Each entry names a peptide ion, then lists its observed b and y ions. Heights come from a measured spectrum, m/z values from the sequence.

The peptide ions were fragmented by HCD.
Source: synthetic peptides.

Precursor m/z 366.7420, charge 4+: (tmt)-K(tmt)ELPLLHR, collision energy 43
156.593	30	y2++
175.119	220	y1
294.218	150	b1++
312.178	130	y2
358.739	999	b2++
415.281	180	b3++
425.262	100	y3
463.807	20	b4++
538.346	20	y4

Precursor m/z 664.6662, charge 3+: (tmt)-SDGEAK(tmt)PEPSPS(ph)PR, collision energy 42
175.119	430	y1
272.172	999	y2
317.202	100	b1
432.229	440	b2
489.251	70	b3
523.798	639	b6++
572.324	70	b7++
618.293	230	b4
636.845	619	b8++
685.372	90	b9++
689.330	140	b5
728.888	250	b10++

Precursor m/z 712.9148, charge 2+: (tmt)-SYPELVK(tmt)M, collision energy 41
317.202	999	b1
480.266	679	b2
507.316	599	y2
606.385	300	y3
706.361	829	b4
719.469	230	y4
819.445	500	b5
848.511	110	y5
918.513	220	b6
945.564	629	y6
1108.627	130	y7

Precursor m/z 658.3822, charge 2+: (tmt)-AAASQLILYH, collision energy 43
156.077	735	y1
301.207	88	b1
319.140	103	y2
372.244	147	b2
432.224	7	y3
443.282	228	b3
530.314	213	b4
658.372	999	b5
771.456	595	b6
884.540	125	b7
997.624	15	b8

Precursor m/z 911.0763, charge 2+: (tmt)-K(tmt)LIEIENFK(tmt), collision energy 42
376.276	450	y1
471.823	110	b4++
523.344	270	y2
528.365	30	b5++
587.428	999	b1
592.886	50	b6++
637.387	240	y3
649.908	30	b7++
700.512	440	b2
766.430	140	y4
813.596	260	b3
879.514	90	y5
942.639	420	b4
1008.556	60	y6
1055.723	110	b5
1121.640	50	y7
1184.766	90	b6
1234.724	50	y8
1298.808	90	b7
1445.877	30	b8

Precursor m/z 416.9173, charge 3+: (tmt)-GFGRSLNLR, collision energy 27
175.119	666	y1
324.195	666	b4++
402.246	666	y3
481.274	999	b7++
481.780	333	y8++
537.817	666	b8++
602.362	333	y5

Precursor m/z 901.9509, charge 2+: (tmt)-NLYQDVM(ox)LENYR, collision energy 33
175.119	333	y1
338.182	118	y2
344.213	842	b1
452.225	372	y3
457.297	607	b2
581.268	78	y4
620.361	372	b3
694.352	98	y5
748.419	215	b4
841.387	39	y6
863.446	999	b5
940.456	157	y7
962.514	294	b6
1055.483	39	y8
1109.550	78	b7
1183.541	39	y9
1222.634	20	b8
1346.604	59	y10
1351.677	20	b9
1459.689	20	y11